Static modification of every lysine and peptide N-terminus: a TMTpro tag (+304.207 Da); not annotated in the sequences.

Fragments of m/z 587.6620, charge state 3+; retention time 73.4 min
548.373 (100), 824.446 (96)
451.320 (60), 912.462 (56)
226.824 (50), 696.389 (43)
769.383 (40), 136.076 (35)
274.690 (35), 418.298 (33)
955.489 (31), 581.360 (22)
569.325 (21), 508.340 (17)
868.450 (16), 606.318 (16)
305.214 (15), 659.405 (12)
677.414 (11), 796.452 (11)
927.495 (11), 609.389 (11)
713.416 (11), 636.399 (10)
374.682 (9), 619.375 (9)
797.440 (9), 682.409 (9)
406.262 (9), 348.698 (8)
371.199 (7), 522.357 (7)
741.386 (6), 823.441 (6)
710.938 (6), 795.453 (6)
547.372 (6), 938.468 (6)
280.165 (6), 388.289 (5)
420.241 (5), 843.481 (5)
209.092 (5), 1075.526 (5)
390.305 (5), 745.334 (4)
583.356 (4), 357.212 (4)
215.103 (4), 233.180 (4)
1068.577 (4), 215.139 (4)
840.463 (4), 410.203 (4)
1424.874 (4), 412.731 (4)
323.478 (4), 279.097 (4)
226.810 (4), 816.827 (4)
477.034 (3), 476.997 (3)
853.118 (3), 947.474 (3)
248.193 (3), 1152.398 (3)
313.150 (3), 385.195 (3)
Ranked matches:
1. LYDQM[+15.9949]LEPK: near certain
Modified residues: oxidation on M5 | Theoretical neutral mass: 1759.9676 Da | Matched intensity: 49% | Bond coverage: 7 of 8 | Observed mass: 1759.964 Da | Residues the ladder does not order: M5-L6
Ion assignments: 136.076 = imm. Y; 274.690 = y2++; 279.097 = internal YD; 305.214 = tag ion; 390.305 = a1; 418.298 = b1; 451.320 = y1; 548.373 = y2; 581.360 = b2; 659.405 = y3-H2O; 677.414 = y3; 696.389 = b3; 796.452 = a4; 824.446 = b4
Probably mixed in: DWYVVDATGK (3+), giving 508.340 = y2; 606.318 = b2; 609.389 = y3; 769.383 = b3; 795.453 = y5; 868.450 = b4

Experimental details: The enzyme used for digestion was trypsin. Acquisition instrument: Orbitrap Fusion Lumos.